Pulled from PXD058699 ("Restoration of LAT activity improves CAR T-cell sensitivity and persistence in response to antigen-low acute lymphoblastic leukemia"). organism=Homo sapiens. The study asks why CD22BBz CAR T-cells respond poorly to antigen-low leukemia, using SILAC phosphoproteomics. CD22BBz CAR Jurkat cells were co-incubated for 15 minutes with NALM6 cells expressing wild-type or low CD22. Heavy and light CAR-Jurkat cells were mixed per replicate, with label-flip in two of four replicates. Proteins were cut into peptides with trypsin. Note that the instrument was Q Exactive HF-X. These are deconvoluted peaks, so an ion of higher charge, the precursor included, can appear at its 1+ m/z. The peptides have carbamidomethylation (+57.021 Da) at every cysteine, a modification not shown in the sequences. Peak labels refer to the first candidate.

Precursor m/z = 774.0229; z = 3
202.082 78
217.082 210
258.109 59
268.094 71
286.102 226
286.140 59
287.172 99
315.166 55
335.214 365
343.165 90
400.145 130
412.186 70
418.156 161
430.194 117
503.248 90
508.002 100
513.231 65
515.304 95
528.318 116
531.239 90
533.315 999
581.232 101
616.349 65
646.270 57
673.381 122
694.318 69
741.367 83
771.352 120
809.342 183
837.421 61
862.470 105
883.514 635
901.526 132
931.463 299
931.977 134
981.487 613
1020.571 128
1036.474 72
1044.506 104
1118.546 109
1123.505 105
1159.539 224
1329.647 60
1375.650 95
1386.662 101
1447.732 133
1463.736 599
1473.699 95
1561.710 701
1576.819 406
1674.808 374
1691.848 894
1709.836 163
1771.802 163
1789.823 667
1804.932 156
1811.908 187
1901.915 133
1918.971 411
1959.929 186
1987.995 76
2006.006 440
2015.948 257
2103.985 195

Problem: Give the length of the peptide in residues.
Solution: A total of 22 residues.

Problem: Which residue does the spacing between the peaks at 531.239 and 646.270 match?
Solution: The spacing of 115.031 matches aspartate (D), whose residue mass is 115.027.

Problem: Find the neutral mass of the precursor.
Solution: First m/z − 1.00728, then × 3: 2319.047 Da.

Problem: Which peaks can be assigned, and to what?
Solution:
- y3 +PGR[Label:13C(6)], 335.21
- y5 +PT, 533.32
- y7 +GT[Phospho], 771.35
- y9 +PL, 981.49
- y10 +H, 1118.55
- y12 +EQ, 1375.65
- y14 +GE, 1561.71
- y15 +L, 1674.81
- y16 +D, 1789.82
- y18 +GI, 1959.93
- y20 +SG, 2103.99
- b2 +DT, 217.08
- b5 +SGG, 418.16
- b6 +I, 531.24
- b7 +D, 646.27
- y5-H2O, 515.30
- y6-H3PO4, 616.35
- y9-H3PO4, 883.51
- y10-H3PO4, 1020.57
- y14-H3PO4, 1463.74
- y15-H3PO4, 1576.82
- y16-H3PO4, 1691.85
- y16-H2O, 1771.80
- y17-H3PO4, 1804.93
- y19-H3PO4, 1918.97
- y20-H3PO4, 2006.01
- b3-H2O, 286.10
- b5-H2O, 400.15
- b6-H2O, 513.23
- a6, 503.25
- precursor-H3PO4^3+, 741.37
- internal SGG, 202.08
- internal EQ, 258.11
- internal GID, 286.14
- internal SGGI, 315.17
- internal GGID, 343.17

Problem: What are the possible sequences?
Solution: DTSGGIDLGEEQHPLGT[Phospho]PTPGR[Label:13C(6)] - 98%

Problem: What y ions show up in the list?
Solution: y3, y5, y7, y9, y10, y12, y14, y15, y16, y18 and y20.

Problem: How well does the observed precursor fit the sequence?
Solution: Compared with the calculated m/z (774.0231), the error amounts to -0.3 ppm.